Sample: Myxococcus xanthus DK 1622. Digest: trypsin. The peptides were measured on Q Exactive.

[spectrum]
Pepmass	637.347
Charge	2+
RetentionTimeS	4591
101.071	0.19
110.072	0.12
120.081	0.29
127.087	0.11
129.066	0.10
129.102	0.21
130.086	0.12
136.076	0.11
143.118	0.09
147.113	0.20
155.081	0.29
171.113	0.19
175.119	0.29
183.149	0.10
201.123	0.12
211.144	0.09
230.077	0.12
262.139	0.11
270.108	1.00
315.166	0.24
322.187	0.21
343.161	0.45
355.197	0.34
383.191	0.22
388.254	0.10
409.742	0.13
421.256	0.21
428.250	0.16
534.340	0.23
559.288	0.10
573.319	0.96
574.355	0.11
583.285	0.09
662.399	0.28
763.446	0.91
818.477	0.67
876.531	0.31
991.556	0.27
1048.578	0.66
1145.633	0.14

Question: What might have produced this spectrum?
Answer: GAPGDITQLVFR
Probability correct: 99%

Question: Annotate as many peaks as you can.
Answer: 175.12: y1 +R; 322.19: y2 +F; 421.26: y3 +V; 534.34: y4 +L; 662.40: y5 +Q; 763.45: y6 +T; 876.53: y7 +I; 991.56: y8 +D; 1048.58: y9 +G; 1145.63: y10 +P; 573.32: y10^2; 129.07: b2 +GA; 101.07: a2; 127.09: int PG-CO; 155.08: int PG; 270.11: int PGD; 383.19: int PGDI; 120.08: imm F

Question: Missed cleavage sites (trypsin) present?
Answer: Zero missed sites.

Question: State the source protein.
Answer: DUF4340 domain-containing protein (MXAN_0446, Q1DF57), residues 184 to 195.